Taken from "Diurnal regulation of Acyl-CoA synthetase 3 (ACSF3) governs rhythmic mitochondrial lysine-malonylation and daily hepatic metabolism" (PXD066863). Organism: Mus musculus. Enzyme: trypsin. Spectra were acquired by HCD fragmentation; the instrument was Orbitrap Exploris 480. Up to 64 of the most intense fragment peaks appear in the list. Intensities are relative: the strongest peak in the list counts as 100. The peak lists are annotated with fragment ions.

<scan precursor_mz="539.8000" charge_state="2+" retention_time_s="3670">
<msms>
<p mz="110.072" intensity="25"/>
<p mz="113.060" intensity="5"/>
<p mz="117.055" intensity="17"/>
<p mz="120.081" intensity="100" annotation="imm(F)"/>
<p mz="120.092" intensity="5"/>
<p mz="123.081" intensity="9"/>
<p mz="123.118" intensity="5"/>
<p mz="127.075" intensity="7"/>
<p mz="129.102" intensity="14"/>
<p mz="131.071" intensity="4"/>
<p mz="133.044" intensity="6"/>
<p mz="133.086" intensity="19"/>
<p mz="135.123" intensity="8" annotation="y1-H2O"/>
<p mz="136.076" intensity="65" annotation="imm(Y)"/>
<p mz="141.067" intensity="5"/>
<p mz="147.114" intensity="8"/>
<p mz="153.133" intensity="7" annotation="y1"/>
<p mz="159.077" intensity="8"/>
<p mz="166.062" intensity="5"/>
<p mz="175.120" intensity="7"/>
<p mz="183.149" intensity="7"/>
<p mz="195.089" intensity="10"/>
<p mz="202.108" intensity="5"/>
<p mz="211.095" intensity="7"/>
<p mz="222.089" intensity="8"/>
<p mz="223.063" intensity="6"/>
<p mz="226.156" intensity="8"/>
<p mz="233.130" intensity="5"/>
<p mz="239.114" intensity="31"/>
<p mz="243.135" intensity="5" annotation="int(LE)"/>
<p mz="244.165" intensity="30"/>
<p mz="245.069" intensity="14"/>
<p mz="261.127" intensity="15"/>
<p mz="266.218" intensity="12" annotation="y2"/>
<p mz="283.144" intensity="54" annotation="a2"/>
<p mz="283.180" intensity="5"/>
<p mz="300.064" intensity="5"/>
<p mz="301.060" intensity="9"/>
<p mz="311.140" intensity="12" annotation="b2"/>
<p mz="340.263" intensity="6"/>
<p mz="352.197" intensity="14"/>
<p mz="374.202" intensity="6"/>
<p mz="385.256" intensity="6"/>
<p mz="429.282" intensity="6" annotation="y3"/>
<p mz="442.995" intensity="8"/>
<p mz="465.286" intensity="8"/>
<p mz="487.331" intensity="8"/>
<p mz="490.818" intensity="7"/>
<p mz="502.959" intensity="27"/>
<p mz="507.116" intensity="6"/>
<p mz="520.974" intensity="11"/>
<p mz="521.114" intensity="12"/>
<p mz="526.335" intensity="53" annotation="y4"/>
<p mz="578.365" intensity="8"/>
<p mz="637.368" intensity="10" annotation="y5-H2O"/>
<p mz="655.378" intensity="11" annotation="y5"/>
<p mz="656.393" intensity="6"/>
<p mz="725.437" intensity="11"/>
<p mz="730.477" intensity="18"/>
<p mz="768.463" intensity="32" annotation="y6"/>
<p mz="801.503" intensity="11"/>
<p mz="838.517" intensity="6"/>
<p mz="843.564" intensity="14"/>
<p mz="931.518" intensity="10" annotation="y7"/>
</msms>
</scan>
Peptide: FYLEPYLK[+6.0201]
How sure: firm, 99%
PTMs: a heavy SILAC label on K8
Chemical formula: C49[13C]6H77N9O13
Theoretical neutral mass: 1077.5842 Da
Precursor mass error: +1.1 ppm
Cleavages seen: 7 of 7
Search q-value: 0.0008
Source protein: Cytochrome b-c1 complex subunit 7 (Uqcrb, Q9D855)
Neutral mass: 1077.585 Da